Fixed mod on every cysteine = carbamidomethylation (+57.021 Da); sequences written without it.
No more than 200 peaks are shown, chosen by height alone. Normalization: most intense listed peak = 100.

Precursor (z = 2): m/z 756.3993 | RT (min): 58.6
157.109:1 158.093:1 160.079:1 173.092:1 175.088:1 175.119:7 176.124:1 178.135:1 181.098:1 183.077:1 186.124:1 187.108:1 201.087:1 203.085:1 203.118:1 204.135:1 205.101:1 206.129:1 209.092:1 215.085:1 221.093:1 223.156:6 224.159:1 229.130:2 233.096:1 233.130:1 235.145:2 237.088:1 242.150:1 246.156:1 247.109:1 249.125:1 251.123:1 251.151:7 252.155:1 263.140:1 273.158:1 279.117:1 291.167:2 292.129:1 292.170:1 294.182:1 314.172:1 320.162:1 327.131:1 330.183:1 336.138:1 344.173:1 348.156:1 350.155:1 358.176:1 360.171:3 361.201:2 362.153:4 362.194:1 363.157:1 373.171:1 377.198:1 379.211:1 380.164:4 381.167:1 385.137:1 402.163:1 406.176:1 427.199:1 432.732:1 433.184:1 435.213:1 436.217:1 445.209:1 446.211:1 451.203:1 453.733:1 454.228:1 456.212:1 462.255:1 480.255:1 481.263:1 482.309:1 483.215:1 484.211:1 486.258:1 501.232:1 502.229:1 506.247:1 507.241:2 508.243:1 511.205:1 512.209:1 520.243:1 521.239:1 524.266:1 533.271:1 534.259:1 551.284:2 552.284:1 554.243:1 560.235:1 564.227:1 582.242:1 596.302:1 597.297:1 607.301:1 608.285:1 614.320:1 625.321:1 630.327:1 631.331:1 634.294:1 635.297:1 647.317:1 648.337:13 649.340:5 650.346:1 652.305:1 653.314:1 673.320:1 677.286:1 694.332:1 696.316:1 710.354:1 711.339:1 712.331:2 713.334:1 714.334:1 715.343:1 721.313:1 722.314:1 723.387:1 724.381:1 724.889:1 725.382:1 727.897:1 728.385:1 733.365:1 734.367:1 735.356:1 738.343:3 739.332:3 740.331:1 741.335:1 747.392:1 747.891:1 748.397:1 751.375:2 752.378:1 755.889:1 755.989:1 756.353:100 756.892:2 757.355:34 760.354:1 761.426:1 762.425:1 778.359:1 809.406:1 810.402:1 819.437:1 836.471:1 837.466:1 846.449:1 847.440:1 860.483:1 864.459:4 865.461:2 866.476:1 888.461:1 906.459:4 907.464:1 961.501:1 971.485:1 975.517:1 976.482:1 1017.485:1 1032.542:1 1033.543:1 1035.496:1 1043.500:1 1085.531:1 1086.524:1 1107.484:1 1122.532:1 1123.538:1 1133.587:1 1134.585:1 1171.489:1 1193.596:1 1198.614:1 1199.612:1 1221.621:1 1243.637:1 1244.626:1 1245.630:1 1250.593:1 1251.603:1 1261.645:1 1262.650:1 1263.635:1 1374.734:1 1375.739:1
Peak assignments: y2-H2O 186.124 | y2-NH3 187.108 | y2 204.135 | a2 223.156 | a2 13C 224.159 | internal LQ 242.150 | b2 251.151 | b2 13C 252.155 | y3-H2O 273.158 | y3 291.167 | y3 13C 292.170 | internal PYS 348.156 | internal PPY 358.176 | b3-H2O 361.201 | internal TGDV 373.171 | b3 379.211 | internal QTGD 402.163 | b8²⁺ 432.732 | y4-H2O 436.217 | internal PPYS 445.209 | internal PPYS 13C 446.211 | y4 454.228 | b4 480.255 | b9²⁺ 481.263 | internal PPYSG 502.229 | y5-H2O 533.271 | y5-NH3 534.259 | y5 551.284 | y5 13C 552.284 | y6-H2O 630.327 | y6-H2O 13C 631.331 | b6-H2O 634.294 | b6-H2O 13C 635.297 | y6 648.337 | y6 13C 649.340 | y6 13C2 650.346 | b6 652.305 | b6 13C 653.314 | b7-H2O 733.365 | b7-H2O 13C 734.367 | prec-H2O²⁺ 747.392 | prec-NH3²⁺ 747.891 | prec-NH3²⁺ 13C 748.397 | b7 751.375 | b7 13C 752.378 | y7 761.426 | y7 13C 762.425 | a8 836.471 | b8-H2O 846.449 | b8-NH3 847.440 | y8 860.483 | b8 864.459 | b8 13C 865.461 | y9 975.517 | y10 1032.542 | y10 13C 1033.543 | y11 1133.587 | y11 13C 1134.585 | b11 1221.621 | y12-H2O 1243.637 | y12-NH3 1244.626 | y12-NH3 13C 1245.630 | y12 1261.645 | y12 13C 1262.650 | y13 1374.734 | y13 13C 1375.739
Proposed peptide: HLQTGDVLPPYSGK - 0.99
Monoisotopic mass: 1510.7780 Da
Mass error: +4.0 ppm
Bond coverage: 12 of 13
Source protein: Glutathione S-transferase omega 1 (692819, Q2F689)
Residues: 5-18
Measured neutral mass: 1510.784 Da
Order not shown by the fragments: G13-K14
Probable co-eluting peptide: VYGASEPPSYDLSK, charge 2, m/z 756.87; its peaks: b2 263.140 | b3 320.162 | y4 462.255 | y5 625.321 | y7 809.406 | y8 906.459 | y9 1035.496 | y10 1122.532 | y12 1250.593

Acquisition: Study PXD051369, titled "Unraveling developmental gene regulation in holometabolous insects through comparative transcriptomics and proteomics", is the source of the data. This one is from Bombyx mori. Experimental condition: material: whole animal; time: pupa, day 3 post-pupation; stage: pupa. Proteins were proteolysed with trypsin. Instrument used: Orbitrap Exploris 480. Fragmentation used: HCD.